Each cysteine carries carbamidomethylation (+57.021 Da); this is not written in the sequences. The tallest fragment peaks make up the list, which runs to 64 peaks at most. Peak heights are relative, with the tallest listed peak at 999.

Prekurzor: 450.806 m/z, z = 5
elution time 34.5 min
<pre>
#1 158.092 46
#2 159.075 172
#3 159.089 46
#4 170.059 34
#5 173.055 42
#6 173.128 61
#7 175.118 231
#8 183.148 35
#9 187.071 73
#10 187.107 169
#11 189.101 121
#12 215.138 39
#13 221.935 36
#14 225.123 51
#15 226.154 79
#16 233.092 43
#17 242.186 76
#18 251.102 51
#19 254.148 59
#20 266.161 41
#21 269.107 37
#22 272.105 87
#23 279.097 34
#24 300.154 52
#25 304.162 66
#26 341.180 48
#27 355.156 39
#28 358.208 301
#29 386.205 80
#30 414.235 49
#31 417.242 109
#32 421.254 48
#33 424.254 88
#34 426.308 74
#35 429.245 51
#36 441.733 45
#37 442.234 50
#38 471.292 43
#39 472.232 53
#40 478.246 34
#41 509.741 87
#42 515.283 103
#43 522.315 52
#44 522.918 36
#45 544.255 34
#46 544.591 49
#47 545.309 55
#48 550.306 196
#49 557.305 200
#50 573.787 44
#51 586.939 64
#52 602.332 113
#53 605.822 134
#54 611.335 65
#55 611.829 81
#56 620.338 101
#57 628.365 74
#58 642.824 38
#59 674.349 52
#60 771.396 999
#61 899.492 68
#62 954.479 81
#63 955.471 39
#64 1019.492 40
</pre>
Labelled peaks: 175.118 -> y(1) +R, 421.254 -> y(3) +FV, 550.306 -> y(4) +E, 509.741 -> y(8)++, 573.787 -> y(9)++ +K, 472.232 -> y(11)+++ +MH, 544.255 -> y(13)+++ +TD, 586.939 -> y(15)+++ +GA, 158.092 -> y(1)-NH3, 954.479 -> y(8)-CH4SO, 544.591 -> y(13)+++ isotope
Candidates, best first:
* GGVYDGATDMHKPM[Oxidation]SHEFVR: 0.90
Calculated monoisotopic mass: 2248.9994 Da
Cleavages seen: 8 of 19
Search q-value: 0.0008
Source protein: Putative NiFe hydrogenase large subunit (NITMOv2_1640, A0A088NAA0)
Residues the ladder does not order: G1-D5, G6-A7, T8-D9, M10-H11, P13-H16, F18-V19
Further peaks fit a co-eluting peptide: DAIMIPNK [z=2] - 187.071 -> b(2), 300.154 -> b(3), 358.208 -> y(3), 471.292 -> y(4), 602.332 -> y(5)

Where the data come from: The sample originates from Nitrospira moscoviensis. Sample details: run type: fraction series; strain: M-1; genome: NZ_CP011801.1; material: cells; medium: NOB mineral salts medium with nitrite; setting: membrane bioreactor, steady state; extract: soluble protein fraction, high pH reversed-phase fractionated; fraction: high pH fraction 3. Enzymatic digestion was performed using trypsin. Measurements were performed with Q Exactive as the instrument.